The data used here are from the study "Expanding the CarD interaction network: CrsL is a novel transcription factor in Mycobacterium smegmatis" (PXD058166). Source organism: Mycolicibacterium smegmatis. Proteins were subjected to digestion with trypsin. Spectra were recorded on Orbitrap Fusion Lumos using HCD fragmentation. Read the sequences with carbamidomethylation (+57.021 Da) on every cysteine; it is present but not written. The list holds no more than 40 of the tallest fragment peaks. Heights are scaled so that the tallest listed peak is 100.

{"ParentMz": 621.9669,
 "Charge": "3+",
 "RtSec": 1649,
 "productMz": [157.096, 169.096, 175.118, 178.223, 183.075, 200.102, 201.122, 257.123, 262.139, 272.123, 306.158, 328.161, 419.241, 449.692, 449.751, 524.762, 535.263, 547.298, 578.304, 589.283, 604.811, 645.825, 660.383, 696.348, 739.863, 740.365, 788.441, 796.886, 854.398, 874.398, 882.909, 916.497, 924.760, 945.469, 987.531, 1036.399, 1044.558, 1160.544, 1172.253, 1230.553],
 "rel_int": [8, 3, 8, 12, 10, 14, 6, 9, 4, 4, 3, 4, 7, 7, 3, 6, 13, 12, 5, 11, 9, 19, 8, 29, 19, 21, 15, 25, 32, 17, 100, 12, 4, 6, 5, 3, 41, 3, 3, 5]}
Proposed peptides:
1. VGDNSTLELERDQMTR, high, 99%
Calculated monoisotopic mass: 1862.8792 Da; Error: -0.2 ppm; Bond coverage: 10 of 15; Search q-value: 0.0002; Protein match: Trehalose import ATP-binding protein SugC (MSMEI_5420, I7GEG9); Stretches of unproven order: L9-D12, Q13-T15
Marked peaks: 157.096 b2+; 175.118 y1+; 272.123 b3+; 524.762 y8++; 535.263 y4+; 589.283 y9++; 645.825 y10++; 696.348 y11++; 739.863 y12++; 740.365 y12++ isotope; 796.886 y13++; 854.398 y14++; 874.398 y15-NH3++; 882.909 y15++
Likely also present: AQGAQQIQLMR/2 at m/z 622.33, with 200.102 b2+; 257.123 b3+; 306.158 y2+; 328.161 b4+; 419.241 y3+; 547.298 y4+; 660.383 y5+; 788.441 y6+; 916.497 y7+; 987.531 y8+; 1044.558 y9+